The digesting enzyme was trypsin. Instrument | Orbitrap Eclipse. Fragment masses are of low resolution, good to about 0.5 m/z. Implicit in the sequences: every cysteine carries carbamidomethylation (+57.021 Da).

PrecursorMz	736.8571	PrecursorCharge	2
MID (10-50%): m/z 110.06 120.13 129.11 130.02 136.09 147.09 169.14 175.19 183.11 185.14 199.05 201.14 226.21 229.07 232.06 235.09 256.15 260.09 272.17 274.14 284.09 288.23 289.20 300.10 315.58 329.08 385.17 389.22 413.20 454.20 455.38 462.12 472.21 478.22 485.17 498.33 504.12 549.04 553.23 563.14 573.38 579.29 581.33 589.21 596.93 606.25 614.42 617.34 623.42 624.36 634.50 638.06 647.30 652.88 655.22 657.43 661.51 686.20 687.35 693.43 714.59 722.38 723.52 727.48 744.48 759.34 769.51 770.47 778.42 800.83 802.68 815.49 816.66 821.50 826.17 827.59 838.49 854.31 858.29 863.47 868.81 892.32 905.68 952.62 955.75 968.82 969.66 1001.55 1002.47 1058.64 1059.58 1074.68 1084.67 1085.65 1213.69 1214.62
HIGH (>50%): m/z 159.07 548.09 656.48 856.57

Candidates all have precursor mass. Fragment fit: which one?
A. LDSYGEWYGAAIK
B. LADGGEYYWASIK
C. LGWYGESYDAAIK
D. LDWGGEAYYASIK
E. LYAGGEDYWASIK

Answer D: LDWGGEAYYASIK. Compare the matched b and y ions: 5 for A, 6 for B, 3 for C, 11 for D and 5 for E.

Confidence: 99%
Marked peaks: 129.11 y1-H2O, 136.09 Imm-Y, 147.09 y1, 159.07 Imm-W, 201.14 a2, 229.07 b2, 260.09 y2, 454.20 b4-H2O, 472.21 b4, 581.33 y5, 744.48 y6, 815.49 y7, 892.32 b8, 1001.55 y9, 1058.64 y10, 1059.58 y10 M+1, 1213.69 b11